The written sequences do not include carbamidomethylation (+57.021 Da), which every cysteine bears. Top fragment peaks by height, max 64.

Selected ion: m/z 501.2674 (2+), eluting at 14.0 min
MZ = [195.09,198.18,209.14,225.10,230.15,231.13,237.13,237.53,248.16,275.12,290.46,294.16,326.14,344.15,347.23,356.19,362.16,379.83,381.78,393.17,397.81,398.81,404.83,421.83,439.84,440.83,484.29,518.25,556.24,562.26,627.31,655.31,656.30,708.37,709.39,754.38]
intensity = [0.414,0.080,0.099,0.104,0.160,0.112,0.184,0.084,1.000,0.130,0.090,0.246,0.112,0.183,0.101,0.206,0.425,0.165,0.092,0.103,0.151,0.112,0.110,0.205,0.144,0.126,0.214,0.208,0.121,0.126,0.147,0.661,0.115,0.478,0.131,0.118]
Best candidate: VGHSHHVTK 0.99
Chemical formula: C43H68N16O12
Mass error: -0.0 ppm
Share of listed intensity explained: 67%
Bond coverage: 4 of 8
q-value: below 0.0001
From protein: Large ribosomal subunit protein uL5 (LMXM_04_0470, E9AK29)
Position in protein: 150-158
Order not fixed by the main ion series: V1-H3, S4-H5, T8-K9
Ions assigned:
int. GH 195.09
int. HV-28 209.14
y2-18 230.15
y2-17 231.13
int. HV 237.13
y2 248.16
int. HH 275.12
b3 294.16
int. HSH-18 344.15
y3 347.23
int. HSH 362.16
y4 484.29
b5 518.25
a6 627.31
b6 655.31
y6 708.37
b7 754.38

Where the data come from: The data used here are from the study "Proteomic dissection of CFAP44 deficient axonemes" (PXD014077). The sample analysed here came from Leishmania mexicana MHOM/GT/2001/U1103. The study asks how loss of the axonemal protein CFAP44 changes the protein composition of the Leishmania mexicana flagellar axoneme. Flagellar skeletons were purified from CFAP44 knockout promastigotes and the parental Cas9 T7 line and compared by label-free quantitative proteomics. Recorded for this sample: strain: MHOM/GT/2001/U1103 Cas9 T7; material: flagellar skeletons (axonemes) of promastigotes; genotype: parental (Cas9 T7); extract: detergent- and salt-insoluble flagellar skeleton fraction. Peptides were generated by digestion with trypsin. The spectra come from Q Exactive, and fragmentation was by HCD.